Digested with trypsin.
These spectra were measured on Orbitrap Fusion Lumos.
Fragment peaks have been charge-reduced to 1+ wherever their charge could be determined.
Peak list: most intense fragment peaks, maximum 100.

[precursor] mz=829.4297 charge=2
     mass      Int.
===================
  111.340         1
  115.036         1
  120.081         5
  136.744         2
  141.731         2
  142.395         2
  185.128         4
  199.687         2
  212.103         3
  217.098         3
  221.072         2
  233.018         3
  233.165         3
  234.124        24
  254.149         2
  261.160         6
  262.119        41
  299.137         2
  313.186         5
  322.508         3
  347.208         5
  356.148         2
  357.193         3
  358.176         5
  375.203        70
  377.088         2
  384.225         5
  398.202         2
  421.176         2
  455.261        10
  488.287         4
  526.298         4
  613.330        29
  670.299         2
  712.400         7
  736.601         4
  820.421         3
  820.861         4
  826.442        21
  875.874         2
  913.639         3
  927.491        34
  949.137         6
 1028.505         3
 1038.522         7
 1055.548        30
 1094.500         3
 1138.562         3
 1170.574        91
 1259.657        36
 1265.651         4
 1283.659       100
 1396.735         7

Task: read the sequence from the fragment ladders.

At charge 2+, a precursor m/z of 829.4297 gives a neutral mass of 1656.845 Da.

y series, reading in from the C-terminus, initial value water plus a proton (19.018):
y1 185.128: +166.110 = R(+10.01)
y2 313.186: +128.058 = Q
y3 384.225: +71.039 = A
y4 455.261: +71.036 = A
y5 526.298: +71.037 = A
y6 613.330: +87.032 = S
y7 712.400: +99.070 = V
y8 826.442: +114.042 = N
y9 927.491: +101.049 = T
y10 1055.548: +128.057 = Q
y11 1170.574: +115.026 = D
y12 1283.659: +113.085 = L/I
y13 1396.735: +113.076 = L/I
Remaining mass between the last y ion and MH+: 261.12 = tentatively F + N, order unknown

With a proton (1.007) as the starting point, the b ladder from the N-terminus reads:
b2 262.119: +261.112 = tentatively F + N, order unknown
b3 375.203: +113.084 = L/I
b4 488.287: +113.084 = L/I

Partial sequence: <gap 261.112>LLDQTNVSAAAQR[Label:13C(6)15N(4)]. Read L as L or I.

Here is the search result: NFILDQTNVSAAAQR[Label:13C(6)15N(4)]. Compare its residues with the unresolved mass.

261.112: NF, 261.111 by calculation
The peptide's calculated mass is 1656.846 Da.

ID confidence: secure, 99%
Ion assignments: 120.081 [F immonium], 185.128 [y1], 233.165 [FI-CO internal], 234.124 [a2], 261.160 [FI internal], 262.119 [b2], 313.186 [y2], 347.208 [a3], 357.193 [b3-H2O], 358.176 [b3-NH3], 375.203 [b3], 384.225 [y3], 455.261 [y4], 488.287 [b4], 526.298 [y5], 613.330 [y6], 712.400 [y7], 820.421 [precursor-H2O(2+)], 826.442 [y8], 927.491 [y9], 1028.505 [b9-NH3], 1038.522 [y10-NH3], 1055.548 [y10], 1170.574 [y11], 1265.651 [y12-H2O], 1283.659 [y12], 1396.735 [y13]